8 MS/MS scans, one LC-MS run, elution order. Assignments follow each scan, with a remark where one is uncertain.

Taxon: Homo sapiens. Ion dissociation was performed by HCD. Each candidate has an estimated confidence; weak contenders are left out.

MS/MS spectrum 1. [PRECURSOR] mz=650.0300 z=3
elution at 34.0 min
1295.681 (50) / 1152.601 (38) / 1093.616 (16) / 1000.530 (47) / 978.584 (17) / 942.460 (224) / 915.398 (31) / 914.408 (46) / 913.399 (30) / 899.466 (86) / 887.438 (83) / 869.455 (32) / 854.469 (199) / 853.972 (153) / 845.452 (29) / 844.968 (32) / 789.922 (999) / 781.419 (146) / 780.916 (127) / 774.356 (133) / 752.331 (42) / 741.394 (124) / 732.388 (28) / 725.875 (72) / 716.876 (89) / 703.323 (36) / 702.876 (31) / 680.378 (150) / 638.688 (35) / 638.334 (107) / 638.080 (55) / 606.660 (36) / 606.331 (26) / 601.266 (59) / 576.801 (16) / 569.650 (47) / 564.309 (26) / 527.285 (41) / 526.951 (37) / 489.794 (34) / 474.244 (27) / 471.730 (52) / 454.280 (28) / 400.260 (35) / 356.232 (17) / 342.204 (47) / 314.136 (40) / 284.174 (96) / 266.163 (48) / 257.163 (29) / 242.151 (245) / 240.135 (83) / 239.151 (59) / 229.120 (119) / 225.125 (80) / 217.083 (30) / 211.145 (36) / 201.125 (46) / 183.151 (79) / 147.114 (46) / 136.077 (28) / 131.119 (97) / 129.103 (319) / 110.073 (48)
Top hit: LQKPPYQDGLKPEGIHK
Chance of being right: 99%
Lower-ranked matches: none close
Modified residues: none
Precursor error: +5.3 ppm
Protein match: Calreticulin-3 (CALR3, Q96L12)
Protein's organism: Homo sapiens
Measured neutral mass: 1947.068 Da
Order taken from the database: L1-Q2, P5-Q7, G9-K11, P12-E13, G14-I15
Explained peaks: 147.114 (y1); 284.174 (y2); 454.280 (y4); 680.378 (y6); 978.584 (y9); 489.794 (y9++); 1093.616 (y10); 741.394 (y13++); 789.922 (y14++); 526.951 (y14+++); 853.972 (y15++); 569.650 (y15+++); 242.151 (b2); 129.103 (y1-H2O); 266.163 (y2-H2O); 732.388 (y13-H2O++); 780.916 (y14-H2O++); 844.968 (y15-H2O++); 845.452 (y15-NH3++); 225.125 (b2-NH3); 257.163 (QK internal); 601.266 (PPYQD internal); 110.073 (imm. H); 136.077 (imm. Y); 527.285 (y14+++ iso1); 781.419 (y14-H2O++ iso1); 854.469 (y15++ iso1)

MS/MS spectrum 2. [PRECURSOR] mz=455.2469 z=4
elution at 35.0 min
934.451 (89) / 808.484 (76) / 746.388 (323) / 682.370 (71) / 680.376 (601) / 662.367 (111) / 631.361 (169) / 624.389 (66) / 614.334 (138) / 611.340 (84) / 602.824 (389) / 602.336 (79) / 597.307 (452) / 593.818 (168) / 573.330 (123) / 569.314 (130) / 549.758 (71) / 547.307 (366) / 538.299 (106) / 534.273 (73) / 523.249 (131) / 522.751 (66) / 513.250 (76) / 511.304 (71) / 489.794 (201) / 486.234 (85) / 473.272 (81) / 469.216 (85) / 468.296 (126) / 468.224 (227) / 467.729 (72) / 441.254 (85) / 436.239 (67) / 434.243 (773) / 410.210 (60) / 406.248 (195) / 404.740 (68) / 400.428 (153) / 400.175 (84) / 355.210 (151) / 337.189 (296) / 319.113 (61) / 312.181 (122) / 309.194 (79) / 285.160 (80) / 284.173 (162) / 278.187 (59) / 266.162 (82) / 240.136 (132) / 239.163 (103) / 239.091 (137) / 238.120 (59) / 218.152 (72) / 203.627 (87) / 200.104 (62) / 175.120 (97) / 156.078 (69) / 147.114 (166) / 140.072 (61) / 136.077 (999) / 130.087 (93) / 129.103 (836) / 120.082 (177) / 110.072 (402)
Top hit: [-17.0265]-QKPPYQDGLKPEGIHK
Chance of being right: 99%
Lower-ranked matches: none close
Modified residues: cyclisation to pyroglutamate on the N-terminus
Precursor error: +6.2 ppm
Protein match: Calreticulin-3 (CALR3, Q96L12)
Protein's organism: Homo sapiens
Measured neutral mass: 1816.958 Da
Order taken from the database: Q1-K2, G8-L9, P11-I14
Explained peaks: 147.114 (y1); 284.173 (y2); 680.376 (y6); 404.740 (y7++); 489.794 (y9++); 547.307 (y10++); 611.340 (y11++); 240.136 (b2); 337.189 (b3); 434.243 (b4); 597.307 (b5); 129.103 (y1-H2O); 130.087 (y1-NH3); 266.162 (y2-H2O); 662.367 (y6-H2O); 538.299 (y10-H2O++); 602.336 (y11-H2O++); 602.824 (y11-NH3++); 309.194 (a3); 406.248 (a4); 569.314 (a5); 486.234 (PPYQ internal); 534.273 (PEGIH internal); 110.072 (imm. H); 136.077 (imm. Y)

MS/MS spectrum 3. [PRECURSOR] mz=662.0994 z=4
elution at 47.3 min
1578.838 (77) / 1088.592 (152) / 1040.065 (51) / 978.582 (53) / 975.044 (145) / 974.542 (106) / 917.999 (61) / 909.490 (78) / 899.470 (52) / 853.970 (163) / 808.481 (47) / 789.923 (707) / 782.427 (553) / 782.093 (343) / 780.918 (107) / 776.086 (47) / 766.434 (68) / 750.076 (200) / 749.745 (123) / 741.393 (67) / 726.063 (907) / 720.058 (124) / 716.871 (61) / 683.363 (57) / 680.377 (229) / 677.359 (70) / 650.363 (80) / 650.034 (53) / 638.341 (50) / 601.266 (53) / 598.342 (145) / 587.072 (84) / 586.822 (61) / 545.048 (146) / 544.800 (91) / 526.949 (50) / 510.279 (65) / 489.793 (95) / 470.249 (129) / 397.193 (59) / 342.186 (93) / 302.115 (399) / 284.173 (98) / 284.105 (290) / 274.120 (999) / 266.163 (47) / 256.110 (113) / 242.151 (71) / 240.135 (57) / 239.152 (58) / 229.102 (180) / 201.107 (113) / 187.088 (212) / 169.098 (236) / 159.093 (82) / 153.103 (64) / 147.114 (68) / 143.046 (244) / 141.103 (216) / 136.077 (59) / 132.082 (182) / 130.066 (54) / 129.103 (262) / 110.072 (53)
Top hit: DWPAPMLQKPPYQDGLKPEGIHK
Chance of being right: 99%
Lower-ranked matches: none close
Modified residues: none
Precursor error: +8.0 ppm
Protein match: Calreticulin-3 (CALR3, Q96L12)
Protein's organism: Homo sapiens
Measured neutral mass: 2644.368 Da
Order taken from the database: D1-W2, P11-D14, G15-L16, P18-I21
Explained peaks: 147.114 (y1); 284.173 (y2); 680.377 (y6); 808.481 (y7); 978.582 (y9); 489.793 (y9++); 741.393 (y13++); 1578.838 (y14); 789.923 (y14++); 526.949 (y14+++); 853.970 (y15++); 917.999 (y16++); 974.542 (y17++); 650.034 (y17+++); 1040.065 (y18++); 1088.592 (y19++); 726.063 (y19+++); 749.745 (y20+++); 782.093 (y21+++); 586.822 (y21++++); 302.115 (b2); 129.103 (y1-H2O); 266.163 (y2-H2O); 780.918 (y14-H2O++); 909.490 (y16-NH3++); 284.105 (b2-H2O); 274.120 (a2); 141.103 (PA-CO internal); 169.098 (PA internal); 201.107 (PM-CO internal); 229.102 (PM internal); 242.151 (LQ internal); 342.186 (PML internal); 397.193 (PAPM internal); 470.249 (PMLQ internal); 510.279 (PAPML internal); 598.342 (PMLQK internal); 601.266 (PPYQD internal); 638.341 (PAPMLQ internal); 110.072 (imm. H); 136.077 (imm. Y); 159.093 (imm. W); 587.072 (y21++++ iso1); 650.363 (y17+++ iso1); 750.076 (y20+++ iso1); 782.427 (y21+++ iso1); 975.044 (y17++ iso1)

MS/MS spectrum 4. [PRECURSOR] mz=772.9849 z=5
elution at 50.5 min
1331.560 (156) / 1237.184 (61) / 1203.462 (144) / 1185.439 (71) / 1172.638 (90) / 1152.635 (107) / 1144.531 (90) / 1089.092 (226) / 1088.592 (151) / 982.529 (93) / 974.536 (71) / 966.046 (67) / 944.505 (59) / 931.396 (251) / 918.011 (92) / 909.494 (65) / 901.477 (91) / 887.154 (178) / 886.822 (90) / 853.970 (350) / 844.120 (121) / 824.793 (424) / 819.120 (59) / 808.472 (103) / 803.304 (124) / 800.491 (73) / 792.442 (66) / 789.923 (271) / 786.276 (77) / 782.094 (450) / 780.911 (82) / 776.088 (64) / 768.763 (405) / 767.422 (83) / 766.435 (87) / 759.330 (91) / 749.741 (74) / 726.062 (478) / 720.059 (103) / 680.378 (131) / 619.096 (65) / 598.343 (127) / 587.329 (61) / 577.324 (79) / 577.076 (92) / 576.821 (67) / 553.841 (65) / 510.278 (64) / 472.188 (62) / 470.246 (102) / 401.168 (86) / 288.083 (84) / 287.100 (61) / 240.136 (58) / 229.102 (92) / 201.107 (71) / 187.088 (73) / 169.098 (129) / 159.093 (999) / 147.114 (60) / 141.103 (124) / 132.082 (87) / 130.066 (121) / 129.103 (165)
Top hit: KQSDWNGDLDGDWPAPMLQKPPYQDGLKPEGIHK
Chance of being right: 90%
Lower-ranked matches: none close
Modified residues: none
Precursor error: +6.5 ppm
Protein match: Calreticulin-3 (CALR3, Q96L12)
Protein's organism: Homo sapiens
Measured neutral mass: 3859.888 Da
Order taken from the database: K1-D8, L9-D10, G11-D12, P16-M17, L18-Q19, P21-L27, P29-H33
Explained peaks: 147.114 (y1); 680.378 (y6); 808.472 (y7); 789.923 (y14++); 853.970 (y15++); 974.536 (y17++); 1088.592 (y19++); 726.062 (y19+++); 749.741 (y20+++); 1172.638 (y21++); 782.094 (y21+++); 844.120 (y22+++); 901.477 (y24+++); 931.396 (b8); 1331.560 (b12); 759.330 (b13++); 129.103 (y1-H2O); 780.911 (y14-H2O++); 909.494 (y16-NH3++); 240.136 (b2-NH3); 141.103 (PA-CO internal); 169.098 (PA internal); 201.107 (PM-CO internal); 229.102 (PM internal); 287.100 (NGD internal); 288.083 (DGD internal); 401.168 (GDLD internal); 470.246 (PMLQ internal); 510.278 (PAPML internal); 598.343 (PMLQK internal); 159.093 (imm. W); 1089.092 (y19++ iso1)

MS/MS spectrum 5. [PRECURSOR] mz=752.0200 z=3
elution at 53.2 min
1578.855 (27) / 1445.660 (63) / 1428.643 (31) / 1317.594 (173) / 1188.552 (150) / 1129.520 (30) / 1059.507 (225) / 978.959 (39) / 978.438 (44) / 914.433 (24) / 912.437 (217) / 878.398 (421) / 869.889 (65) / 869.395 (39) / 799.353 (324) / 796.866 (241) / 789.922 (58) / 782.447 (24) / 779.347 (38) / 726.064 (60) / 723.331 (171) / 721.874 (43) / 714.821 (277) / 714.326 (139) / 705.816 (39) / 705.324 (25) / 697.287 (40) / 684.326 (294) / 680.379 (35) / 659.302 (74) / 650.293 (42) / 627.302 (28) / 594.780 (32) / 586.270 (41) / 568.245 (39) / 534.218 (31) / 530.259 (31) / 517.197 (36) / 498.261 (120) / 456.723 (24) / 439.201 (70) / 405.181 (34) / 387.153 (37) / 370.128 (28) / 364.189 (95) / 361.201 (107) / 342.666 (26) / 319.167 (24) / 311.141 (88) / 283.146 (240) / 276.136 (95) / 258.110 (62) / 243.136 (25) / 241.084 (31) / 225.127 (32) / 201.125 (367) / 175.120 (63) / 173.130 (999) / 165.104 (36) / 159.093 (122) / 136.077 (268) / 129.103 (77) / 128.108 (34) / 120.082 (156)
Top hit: [+43.0058]-ALATVYFQEEFLDGEHWR
Chance of being right: 90%
Lower-ranked matches: none close
Modified residues: carbamylation on the N-terminus
Precursor error: -4.8 ppm
Protein match: Calreticulin-3 (CALR3, Q96L12)
Protein's organism: Homo sapiens
Measured neutral mass: 2253.038 Da
Order taken from the database: A1-V5
Explained peaks: 175.120 (y1); 361.201 (y2); 498.261 (y3); 627.302 (y4); 684.326 (y5); 342.666 (y5++); 799.353 (y6); 912.437 (y7); 456.723 (y7++); 1059.507 (y8); 530.259 (y8++); 1188.552 (y9); 594.780 (y9++); 1317.594 (y10); 659.302 (y10++); 1445.660 (y11); 723.331 (y11++); 796.866 (y12++); 878.398 (y13++); 586.270 (y9-NH3++); 650.293 (y10-H2O++); 714.326 (y11-H2O++); 714.821 (y11-NH3++); 869.395 (y13-H2O++); 869.889 (y13-NH3++); 173.130 (TV-CO internal); 201.125 (TV internal); 258.110 (QE internal); 276.136 (FQ internal); 283.146 (YF-CO internal); 311.141 (YF internal); 364.189 (TVY internal); 387.153 (QEE internal); 405.181 (FQE internal); 439.201 (YFQ internal); 568.245 (YFQE internal); 120.082 (imm. F); 136.077 (imm. Y); 159.093 (imm. W)

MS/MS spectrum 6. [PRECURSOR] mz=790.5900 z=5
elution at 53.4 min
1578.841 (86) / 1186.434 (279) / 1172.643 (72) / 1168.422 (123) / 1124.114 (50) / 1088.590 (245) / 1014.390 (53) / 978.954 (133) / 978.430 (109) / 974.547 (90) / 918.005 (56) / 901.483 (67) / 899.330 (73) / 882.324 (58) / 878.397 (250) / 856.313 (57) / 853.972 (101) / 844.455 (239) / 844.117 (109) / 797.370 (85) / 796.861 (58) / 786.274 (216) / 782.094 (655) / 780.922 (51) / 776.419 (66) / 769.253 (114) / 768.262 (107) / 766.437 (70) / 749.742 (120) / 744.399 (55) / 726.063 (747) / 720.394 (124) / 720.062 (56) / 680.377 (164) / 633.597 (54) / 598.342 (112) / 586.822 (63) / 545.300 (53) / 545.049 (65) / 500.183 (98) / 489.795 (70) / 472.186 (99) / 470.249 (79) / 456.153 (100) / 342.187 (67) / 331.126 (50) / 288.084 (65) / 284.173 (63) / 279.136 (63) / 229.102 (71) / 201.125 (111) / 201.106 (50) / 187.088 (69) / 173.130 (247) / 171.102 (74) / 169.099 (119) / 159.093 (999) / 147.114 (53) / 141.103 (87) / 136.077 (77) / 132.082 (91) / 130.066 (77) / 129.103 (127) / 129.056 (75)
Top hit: SKQSDWNGDLDGDWPAPMLQKPPYQDGLKPEGIHK as its M+1 isotope
Chance of being right: 70%
Lower-ranked matches: SKQSDWN[+0.9840]GDLDGDWPAPMLQKPPYQDGLKPEGIHK (confidence 15%)
Protein match: Calreticulin-3 (CALR3, Q96L12)
Protein's organism: Homo sapiens
Measured neutral mass: 3947.914 Da (M+1 peak)
Explained peaks, taking the likeliest candidate: 147.114 (y1); 284.173 (y2); 680.377 (y6); 489.795 (y9++); 1578.841 (y14); 853.972 (y15++); 918.005 (y16++); 974.547 (y17++); 1088.590 (y19++); 726.063 (y19+++); 1124.114 (y20++); 749.742 (y20+++); 1172.643 (y21++); 782.094 (y21+++); 844.117 (y22+++); 129.103 (y1-H2O); 780.922 (y14-H2O++); 141.103 (PA-CO internal); 169.099 (PA internal); 201.106 (PM-CO internal); 229.102 (PM internal); 288.084 (DGD internal); 331.126 (QSD internal); 342.187 (PML internal); 470.249 (PMLQ internal); 598.342 (PMLQK internal); 136.077 (imm. Y); 159.093 (imm. W); 844.455 (y22+++ iso1)

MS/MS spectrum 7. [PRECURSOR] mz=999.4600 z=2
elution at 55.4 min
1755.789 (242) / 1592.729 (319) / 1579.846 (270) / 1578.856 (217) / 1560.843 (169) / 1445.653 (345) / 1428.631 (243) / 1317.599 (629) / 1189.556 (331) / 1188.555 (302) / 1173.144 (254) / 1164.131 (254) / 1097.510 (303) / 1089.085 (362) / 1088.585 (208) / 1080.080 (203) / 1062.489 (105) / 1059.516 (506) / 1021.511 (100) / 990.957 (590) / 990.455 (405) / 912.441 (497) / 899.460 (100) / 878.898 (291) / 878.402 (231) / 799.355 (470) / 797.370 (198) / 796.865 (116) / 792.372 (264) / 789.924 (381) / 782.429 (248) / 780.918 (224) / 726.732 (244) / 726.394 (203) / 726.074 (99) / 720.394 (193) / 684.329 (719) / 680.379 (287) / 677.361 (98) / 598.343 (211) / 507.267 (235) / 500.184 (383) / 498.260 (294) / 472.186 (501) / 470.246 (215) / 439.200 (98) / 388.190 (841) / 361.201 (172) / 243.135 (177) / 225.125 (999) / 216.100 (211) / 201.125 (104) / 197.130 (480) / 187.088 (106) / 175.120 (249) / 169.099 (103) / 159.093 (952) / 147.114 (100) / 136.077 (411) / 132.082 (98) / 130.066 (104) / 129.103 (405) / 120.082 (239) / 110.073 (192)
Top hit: [+42.0106]-TVYFQEEFLDGEHWR
Chance of being right: 99%
Lower-ranked matches: none close
Modified residues: acetylation on the N-terminus
Precursor error: +5.0 ppm
Protein match: Calreticulin-3 (CALR3, Q96L12)
Protein's organism: Homo sapiens
Measured neutral mass: 1996.905 Da
Order taken from the database: T1-V2, G11-E12
Explained peaks: 175.120 (y1); 361.201 (y2); 498.260 (y3); 684.329 (y5); 799.355 (y6); 912.441 (y7); 1059.516 (y8); 1188.555 (y9); 1317.599 (y10); 1445.653 (y11); 1592.729 (y12); 796.865 (y12++); 1755.789 (y13); 878.402 (y13++); 243.135 (b2); 1428.631 (y11-NH3); 225.125 (b2-H2O); 388.190 (b3-H2O); 792.372 (b6-H2O); 990.455 (precursor-H2O++); 990.957 (precursor-NH3++); 439.200 (YFQ internal); 110.073 (imm. H); 120.082 (imm. F); 136.077 (imm. Y); 159.093 (imm. W); 797.370 (y12++ iso1); 878.898 (y13++ iso1); 1189.556 (y9 iso1)

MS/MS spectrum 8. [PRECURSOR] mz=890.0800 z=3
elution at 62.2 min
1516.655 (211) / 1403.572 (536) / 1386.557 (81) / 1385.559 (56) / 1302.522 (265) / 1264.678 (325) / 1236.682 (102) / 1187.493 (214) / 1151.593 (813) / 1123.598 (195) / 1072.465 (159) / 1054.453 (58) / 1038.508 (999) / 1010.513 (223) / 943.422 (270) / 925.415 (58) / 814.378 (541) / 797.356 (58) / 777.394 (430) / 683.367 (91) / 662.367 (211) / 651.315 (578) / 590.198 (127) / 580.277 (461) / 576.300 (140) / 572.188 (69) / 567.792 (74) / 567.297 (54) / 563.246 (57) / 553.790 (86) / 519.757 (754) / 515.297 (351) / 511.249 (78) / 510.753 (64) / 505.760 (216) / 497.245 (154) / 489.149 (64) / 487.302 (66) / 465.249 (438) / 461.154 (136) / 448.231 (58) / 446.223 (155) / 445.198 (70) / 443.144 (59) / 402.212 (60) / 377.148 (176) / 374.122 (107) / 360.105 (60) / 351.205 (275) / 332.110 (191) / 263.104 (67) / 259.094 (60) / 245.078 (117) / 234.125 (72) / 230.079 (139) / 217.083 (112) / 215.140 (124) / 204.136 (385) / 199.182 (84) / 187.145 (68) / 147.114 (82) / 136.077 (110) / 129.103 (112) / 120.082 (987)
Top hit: RSGTIFDNFLITDDEEYADNFGK as its M+1 isotope
Chance of being right: 90%
Lower-ranked matches: none close
Modified residues: none
Protein match: Calreticulin-3 (CALR3, Q96L12)
Protein's organism: Homo sapiens
Measured neutral mass: 2667.218 Da (M+1 peak)
Order taken from the database: R1-T4
Explained peaks: 147.114 (y1); 204.136 (y2); 351.205 (y3); 465.249 (y4); 580.277 (y5); 651.315 (y6); 814.378 (y7); 943.422 (y8); 1072.465 (y9); 1187.493 (y10); 1302.522 (y11); 1403.572 (y12); 1516.655 (y13); 402.212 (b4); 515.297 (b5); 662.367 (b6); 777.394 (b7); 446.223 (b8++); 1038.508 (b9); 519.757 (b9++); 1151.593 (b10); 576.300 (b10++); 1264.678 (b11); 683.367 (b12++); 129.103 (y1-H2O); 563.246 (y5-NH3); 797.356 (y7-NH3); 925.415 (y8-H2O); 1054.453 (y9-H2O); 1385.559 (y12-H2O); 510.753 (b9-H2O++); 511.249 (b9-NH3++); 567.297 (b10-H2O++); 567.792 (b10-NH3++); 487.302 (a5); 1010.513 (a9); 1123.598 (a10); 1236.682 (a11); 187.145 (TI-CO internal); 215.140 (TI internal); 217.083 (TD internal); 230.079 (DN internal); 245.078 (DE internal); 259.094 (EE internal); 263.104 (FD internal); 332.110 (TDD internal); 360.105 (DDE internal); 374.122 (DEE internal); 377.148 (FDN internal); 445.198 (ITDD internal); 461.154 (TDDE internal); 489.149 (DDEE internal); 120.082 (imm. F); 136.077 (imm. Y); 1386.557 (y12-H2O iso1)